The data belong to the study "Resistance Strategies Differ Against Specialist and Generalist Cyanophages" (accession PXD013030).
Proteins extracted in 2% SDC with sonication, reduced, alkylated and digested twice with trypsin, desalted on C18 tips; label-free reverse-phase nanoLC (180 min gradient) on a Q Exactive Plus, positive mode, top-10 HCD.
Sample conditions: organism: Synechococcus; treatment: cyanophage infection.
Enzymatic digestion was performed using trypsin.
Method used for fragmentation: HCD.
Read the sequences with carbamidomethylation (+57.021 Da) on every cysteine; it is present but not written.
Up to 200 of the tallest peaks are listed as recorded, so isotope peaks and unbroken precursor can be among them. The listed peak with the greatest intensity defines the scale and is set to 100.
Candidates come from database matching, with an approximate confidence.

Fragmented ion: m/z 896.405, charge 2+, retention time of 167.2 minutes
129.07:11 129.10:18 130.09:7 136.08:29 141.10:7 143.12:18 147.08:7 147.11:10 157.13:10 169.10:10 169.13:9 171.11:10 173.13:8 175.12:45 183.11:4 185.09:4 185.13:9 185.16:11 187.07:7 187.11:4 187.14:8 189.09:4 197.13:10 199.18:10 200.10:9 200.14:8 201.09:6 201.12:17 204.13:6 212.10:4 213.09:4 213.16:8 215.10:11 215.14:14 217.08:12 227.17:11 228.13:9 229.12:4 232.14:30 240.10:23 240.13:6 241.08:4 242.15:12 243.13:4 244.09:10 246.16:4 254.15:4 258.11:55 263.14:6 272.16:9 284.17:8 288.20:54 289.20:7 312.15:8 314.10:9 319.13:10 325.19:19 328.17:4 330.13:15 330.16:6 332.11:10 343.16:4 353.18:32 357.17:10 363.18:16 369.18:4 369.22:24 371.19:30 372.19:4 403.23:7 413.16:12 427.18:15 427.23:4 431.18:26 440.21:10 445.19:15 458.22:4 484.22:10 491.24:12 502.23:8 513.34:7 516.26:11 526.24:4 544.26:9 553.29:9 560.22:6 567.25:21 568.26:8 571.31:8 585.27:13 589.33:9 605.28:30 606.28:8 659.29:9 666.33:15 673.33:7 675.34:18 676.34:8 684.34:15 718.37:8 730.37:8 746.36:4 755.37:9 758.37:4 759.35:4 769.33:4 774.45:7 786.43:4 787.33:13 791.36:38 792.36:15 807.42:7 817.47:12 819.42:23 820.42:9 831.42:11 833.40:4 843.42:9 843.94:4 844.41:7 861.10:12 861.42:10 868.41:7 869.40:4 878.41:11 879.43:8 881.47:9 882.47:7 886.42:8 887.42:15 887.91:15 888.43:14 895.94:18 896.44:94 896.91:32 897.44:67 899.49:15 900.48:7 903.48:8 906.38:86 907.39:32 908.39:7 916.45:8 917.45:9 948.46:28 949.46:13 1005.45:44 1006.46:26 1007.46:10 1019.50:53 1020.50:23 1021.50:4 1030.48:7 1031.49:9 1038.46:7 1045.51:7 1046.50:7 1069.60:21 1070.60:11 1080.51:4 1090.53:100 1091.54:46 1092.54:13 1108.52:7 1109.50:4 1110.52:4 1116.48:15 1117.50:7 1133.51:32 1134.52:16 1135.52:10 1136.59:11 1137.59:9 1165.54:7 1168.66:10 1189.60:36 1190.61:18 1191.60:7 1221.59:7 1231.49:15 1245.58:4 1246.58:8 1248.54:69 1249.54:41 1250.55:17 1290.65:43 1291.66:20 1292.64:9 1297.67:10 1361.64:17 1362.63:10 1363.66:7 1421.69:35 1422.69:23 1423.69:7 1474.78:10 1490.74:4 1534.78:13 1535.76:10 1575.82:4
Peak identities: 175.12 [y1], 232.14 [y2], 363.18 [y3], 491.24 [y4], 605.28 [y5], 791.36 [y6], 906.38 [y7], 1005.45 [y8], 1133.51 [y9], 567.25 [y9^2], 1248.54 [y10], 1361.64 [y11], 215.10 [b2], 330.13 [b3], 431.18 [b4], 544.26 [b5], 659.29 [b6], 886.42 [b8], 445.19 [y7-NH3^2], 1116.48 [y9-NH3], 1231.49 [y10-NH3], 413.16 [b4-H2O], 526.24 [b5-H2O], 769.33 [b7-H2O], 869.40 [b8-NH3], 187.11 [a2], 516.26 [a5], 312.15 [int. DTL-H2O], 314.10 [int. N(+0.98)DT-H2O], 330.16 [int. DTL], 332.11 [int. N(+0.98)DT], 343.16 [int. DQV], 357.17 [int. LDQ], 458.22 [int. TLDQ], 606.28 [y5 13C], 792.36 [y6 13C], 907.39 [y7 13C], 908.39 [y7 13C2], 1006.46 [y8 13C], 1007.46 [y8 13C2], 1249.54 [y10 13C], 1250.55 [y10 13C2], 1362.63 [y11 13C]
Call: VN(+0.98)DTLDQVDWNQMGR (0.99)
Chemical formula: C74H114N22O28S | Share of listed intensity explained: 28%